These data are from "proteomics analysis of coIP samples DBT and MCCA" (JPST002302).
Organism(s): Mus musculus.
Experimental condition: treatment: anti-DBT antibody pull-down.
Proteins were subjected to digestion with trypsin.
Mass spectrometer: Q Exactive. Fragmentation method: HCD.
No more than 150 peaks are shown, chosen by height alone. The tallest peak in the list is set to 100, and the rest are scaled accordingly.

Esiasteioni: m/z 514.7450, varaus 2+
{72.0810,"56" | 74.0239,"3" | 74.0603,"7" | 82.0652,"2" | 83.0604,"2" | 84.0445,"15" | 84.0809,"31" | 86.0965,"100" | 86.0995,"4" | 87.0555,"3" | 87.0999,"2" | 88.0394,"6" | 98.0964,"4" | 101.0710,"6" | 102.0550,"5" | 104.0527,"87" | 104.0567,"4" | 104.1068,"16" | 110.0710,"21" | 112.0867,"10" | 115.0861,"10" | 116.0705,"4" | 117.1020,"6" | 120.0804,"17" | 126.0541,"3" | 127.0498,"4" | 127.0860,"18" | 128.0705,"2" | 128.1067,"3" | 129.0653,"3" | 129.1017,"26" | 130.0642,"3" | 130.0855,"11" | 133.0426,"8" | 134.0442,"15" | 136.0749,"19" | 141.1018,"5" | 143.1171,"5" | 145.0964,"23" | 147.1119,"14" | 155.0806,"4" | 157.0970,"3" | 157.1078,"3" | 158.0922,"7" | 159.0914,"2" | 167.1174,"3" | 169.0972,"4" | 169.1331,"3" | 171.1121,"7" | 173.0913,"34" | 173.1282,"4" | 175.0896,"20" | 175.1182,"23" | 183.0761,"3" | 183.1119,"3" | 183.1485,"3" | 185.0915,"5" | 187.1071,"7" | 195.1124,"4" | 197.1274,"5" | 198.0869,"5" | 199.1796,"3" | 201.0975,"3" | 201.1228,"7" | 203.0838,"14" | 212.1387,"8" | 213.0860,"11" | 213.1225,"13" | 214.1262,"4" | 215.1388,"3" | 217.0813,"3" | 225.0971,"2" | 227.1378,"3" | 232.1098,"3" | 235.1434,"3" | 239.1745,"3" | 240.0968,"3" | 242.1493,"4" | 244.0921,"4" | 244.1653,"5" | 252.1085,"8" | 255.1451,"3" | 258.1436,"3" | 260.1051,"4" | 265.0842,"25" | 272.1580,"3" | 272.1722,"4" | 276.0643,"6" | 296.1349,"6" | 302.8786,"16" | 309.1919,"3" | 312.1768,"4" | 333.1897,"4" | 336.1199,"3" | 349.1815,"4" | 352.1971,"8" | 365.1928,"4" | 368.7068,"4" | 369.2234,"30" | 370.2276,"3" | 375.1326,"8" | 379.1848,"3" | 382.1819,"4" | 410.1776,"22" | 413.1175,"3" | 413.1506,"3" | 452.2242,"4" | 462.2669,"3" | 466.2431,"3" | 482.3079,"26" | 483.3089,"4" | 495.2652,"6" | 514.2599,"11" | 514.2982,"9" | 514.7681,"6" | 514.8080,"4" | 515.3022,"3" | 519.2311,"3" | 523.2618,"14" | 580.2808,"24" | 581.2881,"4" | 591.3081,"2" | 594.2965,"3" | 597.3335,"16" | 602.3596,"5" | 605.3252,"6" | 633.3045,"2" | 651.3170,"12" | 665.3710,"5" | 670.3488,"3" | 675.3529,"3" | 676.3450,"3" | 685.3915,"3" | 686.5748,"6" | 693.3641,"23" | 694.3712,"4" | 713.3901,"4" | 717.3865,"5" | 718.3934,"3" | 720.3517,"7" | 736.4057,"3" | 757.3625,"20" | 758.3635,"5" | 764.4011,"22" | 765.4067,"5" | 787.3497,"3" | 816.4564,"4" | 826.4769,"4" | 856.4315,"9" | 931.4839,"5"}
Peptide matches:
- ASHNIGIAMD - 0.99
Calculated mass: 1027.4757 Da; Error: -0.2 ppm; Matched intensity: 31%; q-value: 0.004; Source protein: Lipoamide acyltransferase component of branched-chain alpha-keto acid dehydrogenase complex, mitochondrial (Dbt, P53395); Location: 340-349; Precursor neutral mass: 1027.475 Da; Specificity: one end was not made by the enzyme; Order taken from the database: A1-H3
Ion assignments:
86.0965  immonium L/I
87.0555  immonium N
87.0999  immonium L/I iso1
88.0394  immonium D
104.0527  immonium M
110.0710  immonium H
134.0442  y1
242.1493  int GIA
265.0842  y2
296.1349  b3
336.1199  y3
365.1928  int HNI
382.1819  a4
410.1776  b4
452.2242  int SHNI
495.2652  a5
523.2618  b5
580.2808  b6
581.2881  b6 iso1
665.3710  a7
675.3529  b7-H2O
676.3450  b7-NH3
693.3641  b7
694.3712  b7 iso1
736.4057  a8
764.4011  b8
765.4067  b8 iso1